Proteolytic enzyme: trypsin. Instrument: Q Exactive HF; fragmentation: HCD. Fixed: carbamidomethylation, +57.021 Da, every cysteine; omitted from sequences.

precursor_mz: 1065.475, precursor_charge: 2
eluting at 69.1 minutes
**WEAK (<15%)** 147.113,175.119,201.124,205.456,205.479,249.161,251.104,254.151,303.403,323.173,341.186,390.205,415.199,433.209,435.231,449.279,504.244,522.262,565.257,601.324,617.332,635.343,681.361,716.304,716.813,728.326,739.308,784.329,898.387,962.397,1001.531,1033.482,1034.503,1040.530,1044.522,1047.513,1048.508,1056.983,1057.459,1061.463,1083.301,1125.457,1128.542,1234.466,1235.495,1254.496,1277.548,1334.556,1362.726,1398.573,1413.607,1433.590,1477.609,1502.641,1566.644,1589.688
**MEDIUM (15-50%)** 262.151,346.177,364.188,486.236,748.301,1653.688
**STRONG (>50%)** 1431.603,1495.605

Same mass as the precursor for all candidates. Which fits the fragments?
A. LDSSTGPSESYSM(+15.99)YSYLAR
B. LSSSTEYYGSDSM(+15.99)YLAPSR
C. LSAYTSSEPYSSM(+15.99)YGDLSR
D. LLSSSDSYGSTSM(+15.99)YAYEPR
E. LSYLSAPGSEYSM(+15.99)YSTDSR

The answer is LSYLSAPGSEYSM(+15.99)YSTDSR, option E.

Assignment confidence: high
Fragment matches:
| m/z | ion |
|---|---|
| 175.12 | y1 |
| 201.12 | b2 |
| 251.10 | internal SY |
| 262.15 | y2 |
| 346.18 | b3-H2O |
| 364.19 | b3 |
| 565.26 | y5 |
| 617.33 | b6-H2O |
| 635.34 | b6 |
| 716.30 | y13-CH4SO²⁺ |
| 728.33 | y6 |
| 739.31 | y13-H2O²⁺ |
| 748.30 | y13²⁺ |
| 898.39 | y8-CH4SO |
| 962.40 | y8 |
| 1033.48 | precursor-CH4SO²⁺ |
| 1061.46 | y9-CH4SO |
| 1125.46 | y9 |
| 1254.50 | y10 |
| 1334.56 | y12-CH4SO |
| 1431.60 | y13-CH4SO |
| 1477.61 | y13-H2O |
| 1495.61 | y13 |
| 1502.64 | y14-CH4SO |
| 1566.64 | y14 |
| 1653.69 | y15 |